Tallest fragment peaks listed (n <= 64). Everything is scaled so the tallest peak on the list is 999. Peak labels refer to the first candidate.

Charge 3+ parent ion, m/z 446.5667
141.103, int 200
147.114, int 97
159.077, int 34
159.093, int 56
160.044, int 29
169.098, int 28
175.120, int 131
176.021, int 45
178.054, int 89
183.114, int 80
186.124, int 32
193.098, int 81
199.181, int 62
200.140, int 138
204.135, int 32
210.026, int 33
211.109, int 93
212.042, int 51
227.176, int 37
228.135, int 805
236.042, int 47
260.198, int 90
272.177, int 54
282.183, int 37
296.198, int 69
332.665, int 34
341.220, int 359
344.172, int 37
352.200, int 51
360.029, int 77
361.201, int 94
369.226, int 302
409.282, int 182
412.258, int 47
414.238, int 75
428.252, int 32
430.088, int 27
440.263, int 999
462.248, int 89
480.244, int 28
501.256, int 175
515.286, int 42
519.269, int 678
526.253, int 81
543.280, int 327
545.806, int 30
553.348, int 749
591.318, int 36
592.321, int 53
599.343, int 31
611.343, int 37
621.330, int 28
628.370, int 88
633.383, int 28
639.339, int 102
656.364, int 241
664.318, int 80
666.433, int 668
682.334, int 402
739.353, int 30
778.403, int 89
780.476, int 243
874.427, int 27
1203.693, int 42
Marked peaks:
ion	m/z
y1	175.120
y2	361.201
y3	462.248
y4	519.269
y5	682.334
b3	414.238
b4	543.280
b5	656.364
y2-NH3	344.172
y4-H2O	501.256
y5-H2O	664.318
y5-H2O^2	332.665
b2-NH3	282.183
b2-H2O^2	141.103
b4-NH3	526.253
b5-NH3	639.339
b8-H2O^2	480.244
a4	515.286
a5	628.370
W immonium	159.093
Top candidate: K[Carbamidomethyl]LDELYGTWR [50%]; else [Carbamidomethyl]-KLDELYGTWR [40%]
Source protein: Large ribosomal subunit protein uL4 (RPL4, P36578) | Species: Homo sapiens | Neutral mass: 1336.678 Da

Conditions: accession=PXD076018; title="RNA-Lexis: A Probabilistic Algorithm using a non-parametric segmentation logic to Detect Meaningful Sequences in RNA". Derived from Homo sapiens. Digestion of the proteins employed trypsin. Note that the instrument was Orbitrap Exploris 480. The peak lists were processed by MaxQuant, which moves fragments of known charge to their 1+ m/z.